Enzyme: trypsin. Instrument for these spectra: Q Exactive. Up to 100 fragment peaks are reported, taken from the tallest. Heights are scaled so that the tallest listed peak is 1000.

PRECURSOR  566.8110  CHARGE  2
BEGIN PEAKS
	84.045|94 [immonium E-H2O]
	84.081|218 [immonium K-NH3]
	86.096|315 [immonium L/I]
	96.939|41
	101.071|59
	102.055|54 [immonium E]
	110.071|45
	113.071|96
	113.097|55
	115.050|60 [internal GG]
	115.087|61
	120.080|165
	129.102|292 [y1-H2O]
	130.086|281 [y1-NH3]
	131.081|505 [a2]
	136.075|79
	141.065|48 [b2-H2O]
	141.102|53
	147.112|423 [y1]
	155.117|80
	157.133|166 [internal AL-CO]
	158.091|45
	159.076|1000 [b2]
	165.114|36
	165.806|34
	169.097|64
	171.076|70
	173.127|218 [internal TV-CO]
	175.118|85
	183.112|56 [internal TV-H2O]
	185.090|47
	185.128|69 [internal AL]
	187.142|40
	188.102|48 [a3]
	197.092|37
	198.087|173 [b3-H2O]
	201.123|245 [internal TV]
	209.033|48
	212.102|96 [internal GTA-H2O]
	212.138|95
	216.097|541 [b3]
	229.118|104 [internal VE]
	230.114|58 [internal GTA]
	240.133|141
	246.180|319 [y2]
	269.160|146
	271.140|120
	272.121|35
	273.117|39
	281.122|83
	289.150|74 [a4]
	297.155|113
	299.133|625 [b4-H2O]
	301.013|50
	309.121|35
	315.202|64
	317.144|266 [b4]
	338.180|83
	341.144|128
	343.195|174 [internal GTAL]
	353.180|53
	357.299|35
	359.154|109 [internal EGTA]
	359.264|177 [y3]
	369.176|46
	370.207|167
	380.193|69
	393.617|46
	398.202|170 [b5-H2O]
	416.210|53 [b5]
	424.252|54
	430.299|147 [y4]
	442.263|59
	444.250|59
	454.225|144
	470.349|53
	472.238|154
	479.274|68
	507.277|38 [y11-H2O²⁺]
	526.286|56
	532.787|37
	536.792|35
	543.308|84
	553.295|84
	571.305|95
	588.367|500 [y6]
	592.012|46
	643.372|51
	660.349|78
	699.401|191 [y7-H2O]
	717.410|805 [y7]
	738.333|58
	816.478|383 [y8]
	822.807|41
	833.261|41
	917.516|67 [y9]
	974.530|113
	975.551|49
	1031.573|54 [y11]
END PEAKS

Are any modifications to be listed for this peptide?
No, nothing to report.

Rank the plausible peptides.
TGGTVEGTALVK
Posterior probability: 99%

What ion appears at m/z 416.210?
m/z 416.210 is labelled b5, which refers to the first 5 residues (TGGTV), charge 1+.

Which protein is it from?
Cytochrome c-552/4 domain-containing protein (NITMOv2_3615, A0A0K2GHB7), residues 298 to 309.

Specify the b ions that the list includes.
b2, b3, b4 and b5.

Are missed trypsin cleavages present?
Count: 0.